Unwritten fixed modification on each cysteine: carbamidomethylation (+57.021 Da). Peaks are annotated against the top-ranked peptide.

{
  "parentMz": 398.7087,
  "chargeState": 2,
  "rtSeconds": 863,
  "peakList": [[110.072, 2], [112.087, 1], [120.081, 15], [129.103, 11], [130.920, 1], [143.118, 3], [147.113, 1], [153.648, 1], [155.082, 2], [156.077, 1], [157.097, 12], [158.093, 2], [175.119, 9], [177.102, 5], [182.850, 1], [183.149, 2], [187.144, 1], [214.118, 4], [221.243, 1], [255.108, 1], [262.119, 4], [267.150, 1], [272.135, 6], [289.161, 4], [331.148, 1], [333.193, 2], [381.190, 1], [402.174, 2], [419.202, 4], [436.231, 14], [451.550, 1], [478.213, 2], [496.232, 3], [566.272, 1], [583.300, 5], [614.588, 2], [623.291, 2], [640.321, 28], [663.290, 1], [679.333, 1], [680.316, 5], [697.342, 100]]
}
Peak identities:
y1 +R	175.119
y2 +N	289.161
y3 +F	436.231
y4 +F	583.300
y5 +G	640.321
y6 +G	697.342
b2 +VG	157.097
b3 +G	214.118
y1-NH3	158.093
y2-NH3	272.135
y3-NH3	419.202
y4-NH3	566.272
y5-NH3	623.291
y6-NH3	680.316
a2	129.103
int(FN)	262.119
immonium R-NH3	112.087
immonium F	120.081
Best match: VGGFFNR [firm, 99%]
Modified residues: none | Elemental formula: C37H53N11O9 | Matched intensity: 85% | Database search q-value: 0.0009 | Neutral mass: 795.403 Da | Residues the ladder does not order: none

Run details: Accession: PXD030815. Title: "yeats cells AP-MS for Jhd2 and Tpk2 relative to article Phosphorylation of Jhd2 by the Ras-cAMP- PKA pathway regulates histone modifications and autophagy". In terms of species, the sample is from Saccharomyces cerevisiae. Conditions of this sample: material: affinity-purified protein complexes from cell lysate; medium: YPD rich medium; time: grown to OD600 1.0; extract: anti-FLAG or IgG bead affinity purification, on-bead trypsin digest. Proteins were cut into peptides with trypsin. Instrument: Q Exactive HF; fragmentation: HCD.